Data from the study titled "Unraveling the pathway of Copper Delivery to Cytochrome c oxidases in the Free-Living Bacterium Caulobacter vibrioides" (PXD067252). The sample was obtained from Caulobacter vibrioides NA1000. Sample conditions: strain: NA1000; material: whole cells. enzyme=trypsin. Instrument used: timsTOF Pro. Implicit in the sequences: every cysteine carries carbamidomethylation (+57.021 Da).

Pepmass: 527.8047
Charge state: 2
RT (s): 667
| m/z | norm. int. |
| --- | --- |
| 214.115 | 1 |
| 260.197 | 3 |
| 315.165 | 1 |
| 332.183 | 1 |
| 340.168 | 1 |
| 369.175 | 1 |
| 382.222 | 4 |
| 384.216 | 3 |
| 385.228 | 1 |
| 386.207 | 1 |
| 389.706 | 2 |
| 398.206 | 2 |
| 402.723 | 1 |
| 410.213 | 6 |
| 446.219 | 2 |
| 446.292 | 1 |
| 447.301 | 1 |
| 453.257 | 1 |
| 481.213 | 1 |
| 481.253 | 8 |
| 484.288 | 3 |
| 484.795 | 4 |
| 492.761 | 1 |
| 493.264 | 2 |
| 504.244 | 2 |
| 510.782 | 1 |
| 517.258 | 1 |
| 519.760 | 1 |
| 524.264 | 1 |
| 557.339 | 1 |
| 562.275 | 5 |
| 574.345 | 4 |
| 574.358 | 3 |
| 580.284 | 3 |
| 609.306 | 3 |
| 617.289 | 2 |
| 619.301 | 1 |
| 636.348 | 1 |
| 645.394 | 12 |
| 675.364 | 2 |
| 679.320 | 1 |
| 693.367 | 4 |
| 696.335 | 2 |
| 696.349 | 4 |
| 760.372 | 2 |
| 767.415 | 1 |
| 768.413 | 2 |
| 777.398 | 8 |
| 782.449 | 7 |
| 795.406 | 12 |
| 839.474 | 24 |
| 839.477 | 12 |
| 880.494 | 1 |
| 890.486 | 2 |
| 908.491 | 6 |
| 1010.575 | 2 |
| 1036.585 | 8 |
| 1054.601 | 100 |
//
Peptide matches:
#1 SKGHAQSVIK, almost certain, 99%
Modifications: none; Chemical formula: C45H79N15O14; Precursor mass error: +1.7 ppm; Backbone bonds with an ion: 9 of 9; Source protein: Cell cycle transcriptional regulator CtrA (ctrA, B8H358); Order not shown by the fragments: none
Peak labels:
- y2, 260.20
- internal-QSV, 315.17
- b7-NH3²⁺, 340.17
- a4, 382.22
- b8²⁺, 398.21
- b4, 410.21
- y4, 446.29
- a5, 453.26
- b5, 481.25
- y9²⁺, 484.29
- y5-NH3, 557.34
- y5, 574.36
- b6, 609.31
- y6, 645.39
- b7-NH3, 679.32
- b7, 696.35
- a8, 767.42
- b8-H2O, 777.40
- y7, 782.45
- b8, 795.41
- y8, 839.47
- a9, 880.49
- b9-H2O, 890.49
- b9, 908.49
- prec, 1054.60